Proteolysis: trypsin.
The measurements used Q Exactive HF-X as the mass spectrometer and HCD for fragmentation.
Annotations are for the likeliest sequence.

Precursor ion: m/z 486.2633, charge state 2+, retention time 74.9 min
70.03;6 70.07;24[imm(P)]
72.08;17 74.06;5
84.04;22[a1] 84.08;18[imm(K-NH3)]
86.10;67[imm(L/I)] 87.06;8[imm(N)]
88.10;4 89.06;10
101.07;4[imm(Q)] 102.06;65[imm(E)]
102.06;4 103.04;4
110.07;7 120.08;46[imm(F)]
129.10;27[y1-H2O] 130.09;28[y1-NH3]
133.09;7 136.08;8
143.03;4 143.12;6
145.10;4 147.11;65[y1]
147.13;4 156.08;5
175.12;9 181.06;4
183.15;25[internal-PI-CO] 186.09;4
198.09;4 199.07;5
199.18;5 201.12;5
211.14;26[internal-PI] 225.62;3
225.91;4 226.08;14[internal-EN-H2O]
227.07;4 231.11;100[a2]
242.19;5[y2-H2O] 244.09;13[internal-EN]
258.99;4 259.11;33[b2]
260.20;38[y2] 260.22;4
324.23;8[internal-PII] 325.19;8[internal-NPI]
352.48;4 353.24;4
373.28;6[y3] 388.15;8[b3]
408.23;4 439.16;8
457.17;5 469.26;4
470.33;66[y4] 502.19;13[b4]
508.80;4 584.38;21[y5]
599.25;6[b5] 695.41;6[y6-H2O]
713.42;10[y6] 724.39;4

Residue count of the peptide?
The peptide is 8 residues long.

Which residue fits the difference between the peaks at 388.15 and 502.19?
The gap equals 114.04 and corresponds to asparagine (N), which has a residue mass of 114.04.

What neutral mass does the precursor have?
970.512 Da [(m/z − 1.00728) × 2].

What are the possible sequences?
(-17.03)-QFENPIIK (very strong, 99%)

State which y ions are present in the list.
y1, y2, y3, y4, y5 and y6.

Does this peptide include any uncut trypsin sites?
None.